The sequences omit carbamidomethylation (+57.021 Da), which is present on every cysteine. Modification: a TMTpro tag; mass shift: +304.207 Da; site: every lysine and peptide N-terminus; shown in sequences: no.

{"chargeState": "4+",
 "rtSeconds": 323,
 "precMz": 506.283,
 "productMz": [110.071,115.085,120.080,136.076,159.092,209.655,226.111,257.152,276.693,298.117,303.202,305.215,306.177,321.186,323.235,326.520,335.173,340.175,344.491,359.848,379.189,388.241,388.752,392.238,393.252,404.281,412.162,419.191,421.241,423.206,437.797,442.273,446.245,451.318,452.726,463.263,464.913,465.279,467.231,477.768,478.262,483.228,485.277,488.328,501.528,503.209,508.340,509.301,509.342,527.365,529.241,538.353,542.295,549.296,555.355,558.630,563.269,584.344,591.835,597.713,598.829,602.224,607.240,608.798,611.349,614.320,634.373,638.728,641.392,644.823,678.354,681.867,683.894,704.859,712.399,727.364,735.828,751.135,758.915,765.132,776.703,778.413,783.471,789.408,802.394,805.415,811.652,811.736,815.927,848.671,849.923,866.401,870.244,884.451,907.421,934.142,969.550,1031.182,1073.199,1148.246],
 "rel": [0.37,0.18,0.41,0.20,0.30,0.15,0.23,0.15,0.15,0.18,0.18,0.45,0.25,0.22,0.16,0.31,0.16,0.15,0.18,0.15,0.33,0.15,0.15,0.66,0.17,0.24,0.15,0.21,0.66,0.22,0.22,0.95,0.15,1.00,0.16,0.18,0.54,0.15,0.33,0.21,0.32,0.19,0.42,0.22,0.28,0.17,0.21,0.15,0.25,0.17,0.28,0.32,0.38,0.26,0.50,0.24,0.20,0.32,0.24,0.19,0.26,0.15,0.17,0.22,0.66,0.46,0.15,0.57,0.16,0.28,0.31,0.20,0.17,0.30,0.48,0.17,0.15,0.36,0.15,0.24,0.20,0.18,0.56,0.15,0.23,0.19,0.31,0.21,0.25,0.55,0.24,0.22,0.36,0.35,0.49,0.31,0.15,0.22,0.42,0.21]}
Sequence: HIVEWNVQTCK
ID confidence: almost certain, 99%
PTMs: only the fixed ones
Molecular formula: C78[13C]14H146N20[15N]4O24S
Cleavages seen: 9 of 10
Source protein: WD repeat-containing protein 43 (WDR43, Q15061)
Species: Homo sapiens
Measured neutral mass: 2021.103 Da
Stretches of unproven order: V3-E4
Assigned peaks:
110.071 → immonium H
159.092 → immonium W
305.215 → whole tag
306.177 → y2 2+
392.238 → b4 2+
442.273 → b1
451.318 → y1
485.277 → b5 2+
527.365 → a2
529.241 → internal-VEWN
542.295 → b6 2+
555.355 → b2
591.835 → b7 2+
611.349 → y2
712.399 → y3
783.471 → b4
969.550 → b5

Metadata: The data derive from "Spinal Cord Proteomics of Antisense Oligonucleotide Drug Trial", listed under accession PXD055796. The material is from Homo sapiens. The sample was digested using trypsin. The peptide ions were fragmented by HCD; the mass spectrometer was Orbitrap Astral.